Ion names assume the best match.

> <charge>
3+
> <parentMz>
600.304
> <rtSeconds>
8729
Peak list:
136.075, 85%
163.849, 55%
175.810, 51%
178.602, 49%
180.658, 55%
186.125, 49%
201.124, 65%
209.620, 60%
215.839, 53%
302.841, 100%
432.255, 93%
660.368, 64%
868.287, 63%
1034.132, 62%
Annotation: [(136.075, "Y immonium"), (432.255, "y4"), (660.368, "y6")]
First choice: RDFTYVEDIVEGVTR (weak, 60%)
Neutral mass: 1797.890 Da

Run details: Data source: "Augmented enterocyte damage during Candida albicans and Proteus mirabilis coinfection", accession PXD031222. The study covers Candida albicans and Proteus mirabilis HI4320. Experimental condition: strain: HI4320; medium: KBM cell culture medium; treatment: none (unconditioned medium); time: 5 h. Enzyme used for proteolysis: trypsin. Run on Q Exactive HF.